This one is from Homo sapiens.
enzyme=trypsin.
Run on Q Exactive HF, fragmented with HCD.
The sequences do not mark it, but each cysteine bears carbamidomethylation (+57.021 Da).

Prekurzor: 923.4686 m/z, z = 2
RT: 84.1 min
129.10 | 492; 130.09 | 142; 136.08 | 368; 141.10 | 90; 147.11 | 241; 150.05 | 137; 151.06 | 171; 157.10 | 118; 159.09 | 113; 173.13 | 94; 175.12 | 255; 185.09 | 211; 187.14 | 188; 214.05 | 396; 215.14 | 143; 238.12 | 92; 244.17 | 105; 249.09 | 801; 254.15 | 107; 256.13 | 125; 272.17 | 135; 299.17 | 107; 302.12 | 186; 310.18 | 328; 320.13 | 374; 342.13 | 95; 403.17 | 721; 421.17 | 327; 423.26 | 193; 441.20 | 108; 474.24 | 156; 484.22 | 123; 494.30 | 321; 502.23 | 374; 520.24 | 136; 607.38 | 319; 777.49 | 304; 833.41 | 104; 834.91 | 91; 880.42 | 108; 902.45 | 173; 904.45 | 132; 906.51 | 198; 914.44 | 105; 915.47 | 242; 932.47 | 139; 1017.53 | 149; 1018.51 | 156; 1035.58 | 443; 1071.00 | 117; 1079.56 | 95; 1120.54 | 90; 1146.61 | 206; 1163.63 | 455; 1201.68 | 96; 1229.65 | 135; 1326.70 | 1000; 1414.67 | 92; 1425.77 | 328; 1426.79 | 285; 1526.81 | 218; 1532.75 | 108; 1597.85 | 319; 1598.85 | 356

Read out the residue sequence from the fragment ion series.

For precursor m/z 923.4686 and charge 2+: neutral mass 1844.923 Da.

y series, read from the C-terminus, beginning at water plus a proton (19.018):
y1 147.11: +128.09 = K
y2 310.18: +163.07 = Y
y3 423.26: +113.08 = L/I
y4 494.30: +71.04 = A
y5 607.38: +113.08 = L/I
y7 777.49: +170.11 = a mass that would fit A + V, or G + L/I
y9 1035.58: +258.09 = maybe E + E
y10 1163.63: +128.05 = Q
y11 1326.70: +163.07 = Y
y12 1425.77: +99.07 = V
y13 1526.81: +101.04 = T
y14 1597.85: +71.04 = A
MH+ - last y ion: 248.08 = a mass that would fit M(+15.99) + T

b-ion series, N-terminus onward, starting at 1.007 (a proton):
b2 249.09: +248.08 = a mass that would fit M(+15.99) + T
b3 320.13: +71.04 = A
b4 421.17: +101.04 = T
b5 520.24: +99.07 = V

Partial sequence: <gap 248.08>ATVYQ<gap 258.09><gap 170.11>LALYK. L = Leu or Ile.

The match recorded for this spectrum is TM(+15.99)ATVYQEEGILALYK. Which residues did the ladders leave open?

TM(+15.99) accounts for the 248.08 gap (calc. 248.083).
EE accounts for the 258.09 gap (calc. 258.085).
GI accounts for the 170.11 gap (calc. 170.106).
The peptide's calculated mass is 1844.923 Da.

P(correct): 0.99
Assigned peaks: 129.10 y1-H2O+; 130.09 y1-NH3+; 136.08 imm. Y; 147.11 y1+; 185.09 b2-CH4SO+; 249.09 b2+; 256.13 b3-CH4SO+; 302.12 b3-H2O+; 310.18 y2+; 320.13 b3+; 403.17 b4-H2O+; 421.17 b4+; 423.26 y3+; 494.30 y4+; 502.23 b5-H2O+; 520.24 b5+; 607.38 y5+; 777.49 y7+; 1035.58 y9+; 1146.61 y10-NH3+; 1163.63 y10+; 1326.70 y11+; 1425.77 y12+; 1526.81 y13+; 1597.85 y14+; 1598.85 y14+ 13C